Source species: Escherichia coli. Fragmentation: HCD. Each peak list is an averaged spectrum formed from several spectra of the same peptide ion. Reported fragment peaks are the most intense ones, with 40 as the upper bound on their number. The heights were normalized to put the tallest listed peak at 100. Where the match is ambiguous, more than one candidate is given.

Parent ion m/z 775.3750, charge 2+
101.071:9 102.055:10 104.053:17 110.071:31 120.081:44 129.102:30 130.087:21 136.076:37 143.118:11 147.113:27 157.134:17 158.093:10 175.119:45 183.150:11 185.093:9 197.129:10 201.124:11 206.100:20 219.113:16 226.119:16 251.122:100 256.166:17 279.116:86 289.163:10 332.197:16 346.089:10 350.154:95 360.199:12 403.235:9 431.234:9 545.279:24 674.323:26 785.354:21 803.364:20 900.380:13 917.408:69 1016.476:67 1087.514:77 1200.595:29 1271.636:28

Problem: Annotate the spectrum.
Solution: 102.055 imm(E) | 104.053 imm(M) | 120.081 imm(F) | 158.093 y1-NH3 | 175.119 y1 | 219.113 int. FA | 251.122 a2 | 256.166 int. ALA | 279.116 b2 | 289.163 y3 | 332.197 int. FAL | 350.154 b3 | 360.199 y4 | 403.235 int. FALA | 431.234 y5 | 545.279 y6 | 674.323 y7 | 785.354 y8-H2O | 803.364 y8 | 900.380 y9-NH3 | 917.408 y9 | 1016.476 y10 | 1087.514 y11 | 1200.595 y12 | 1271.636 y13

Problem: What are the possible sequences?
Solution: MFALAVNEENAAGGR, 99%